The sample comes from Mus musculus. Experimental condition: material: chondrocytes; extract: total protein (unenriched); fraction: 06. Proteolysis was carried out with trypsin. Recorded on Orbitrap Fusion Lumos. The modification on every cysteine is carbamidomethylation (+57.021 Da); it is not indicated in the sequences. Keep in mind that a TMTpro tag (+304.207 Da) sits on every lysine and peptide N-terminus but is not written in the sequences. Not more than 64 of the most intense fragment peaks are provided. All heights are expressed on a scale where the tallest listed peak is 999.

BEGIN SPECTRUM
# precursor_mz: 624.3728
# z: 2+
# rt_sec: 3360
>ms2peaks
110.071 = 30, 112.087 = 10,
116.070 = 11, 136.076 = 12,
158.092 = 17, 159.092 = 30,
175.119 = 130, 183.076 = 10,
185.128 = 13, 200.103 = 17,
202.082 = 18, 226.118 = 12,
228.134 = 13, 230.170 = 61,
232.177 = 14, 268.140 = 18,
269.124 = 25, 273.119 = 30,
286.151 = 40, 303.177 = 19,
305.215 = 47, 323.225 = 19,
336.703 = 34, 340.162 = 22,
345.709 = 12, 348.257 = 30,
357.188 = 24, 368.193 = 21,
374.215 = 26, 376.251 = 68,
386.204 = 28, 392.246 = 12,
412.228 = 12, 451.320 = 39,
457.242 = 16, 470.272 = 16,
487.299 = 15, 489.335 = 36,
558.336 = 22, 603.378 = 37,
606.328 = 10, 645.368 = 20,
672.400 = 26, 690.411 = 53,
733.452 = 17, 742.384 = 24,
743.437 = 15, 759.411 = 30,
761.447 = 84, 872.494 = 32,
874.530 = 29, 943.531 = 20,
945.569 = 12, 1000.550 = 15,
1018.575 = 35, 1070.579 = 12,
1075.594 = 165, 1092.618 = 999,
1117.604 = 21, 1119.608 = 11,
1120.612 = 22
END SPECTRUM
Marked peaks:
175.119 y1 +R
303.177 y2 +Q
374.215 y3 +A
487.299 y4 +L
558.336 y5 +A
645.368 y6 +S
759.411 y7 +N
872.494 y8 +I
376.251 b1 +A
489.335 b2 +I
603.378 b3 +N
690.411 b4 +S
761.447 b5 +A
874.530 b6 +L
945.569 b7 +A
158.092 y1-NH3
286.151 y2-NH3
357.188 y3-NH3
470.272 y4-NH3
742.384 y7-NH3
672.400 b4-H2O
743.437 b5-H2O
348.257 a1
733.452 a5
273.119 internal NSA
386.204 internal INSA
112.087 imm R-NH3
305.215 tag ion
Peptide: AINSALAQR
Match confidence: 0.99
Formula: C47[13C]7H95N15[15N]2O16; Calculated mass: 1246.7318 Da; Precursor error: -0.6 ppm; Share of listed intensity explained: 34%; Bonds covered: 8 of 8; Protein: Transcription initiation factor IIA subunit 2 (Gtf2a2, Q80ZM7); Position in protein: 43-51; Organism: Mus musculus; Order taken from the database: none